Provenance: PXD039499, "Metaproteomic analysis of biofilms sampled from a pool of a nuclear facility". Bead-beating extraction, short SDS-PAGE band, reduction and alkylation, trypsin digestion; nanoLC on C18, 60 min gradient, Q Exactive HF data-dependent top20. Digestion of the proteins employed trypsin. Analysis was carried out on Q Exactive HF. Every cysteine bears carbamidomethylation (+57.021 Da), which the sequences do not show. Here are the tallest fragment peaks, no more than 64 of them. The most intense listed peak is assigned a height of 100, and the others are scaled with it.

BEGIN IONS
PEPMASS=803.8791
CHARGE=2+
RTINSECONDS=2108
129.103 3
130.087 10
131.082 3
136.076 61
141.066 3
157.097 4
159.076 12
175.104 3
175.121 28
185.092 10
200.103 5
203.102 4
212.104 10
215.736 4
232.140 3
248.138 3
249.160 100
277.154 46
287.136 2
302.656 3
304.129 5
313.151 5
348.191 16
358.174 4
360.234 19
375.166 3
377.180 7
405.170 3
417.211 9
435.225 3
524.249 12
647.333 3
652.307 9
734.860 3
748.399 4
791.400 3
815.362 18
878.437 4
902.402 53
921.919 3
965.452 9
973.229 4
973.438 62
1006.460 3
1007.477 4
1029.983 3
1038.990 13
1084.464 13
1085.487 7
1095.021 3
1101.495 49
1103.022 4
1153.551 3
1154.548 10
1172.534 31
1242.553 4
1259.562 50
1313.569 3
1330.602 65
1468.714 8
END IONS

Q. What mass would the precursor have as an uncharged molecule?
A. 1605.744 Da, calculated as (m/z − 1.00728) × 2.

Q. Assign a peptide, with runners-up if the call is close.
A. YIASAQASYQFSDR (prob. 0.99)

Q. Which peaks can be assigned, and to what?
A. 131.082: internal-AS-CO | 136.076: imm(Y) | 141.066: internal-AS-H2O | 159.076: internal-AS | 175.121: y1+ | 200.103: internal-AQ | 249.160: a2+ | 277.154: b2+ | 287.136: internal-SAQ | 348.191: b3+ | 358.174: internal-ASAQ | 377.180: y3+ | 417.211: b4-H2O+ | 435.225: b4+ | 524.249: y4+ | 652.307: y5+ | 815.362: y6+ | 902.402: y7+ | 973.438: y8+ | 1084.464: y9-NH3+ | 1101.495: y9+ | 1172.534: y10+ | 1242.553: y11-NH3+ | 1259.562: y11+ | 1313.569: y12-NH3+ | 1330.602: y12+

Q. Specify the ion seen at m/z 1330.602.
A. m/z: 1330.602 | Ion: y12+ | Description: the last 12 residues (ASAQASYQFSDR), charge 1+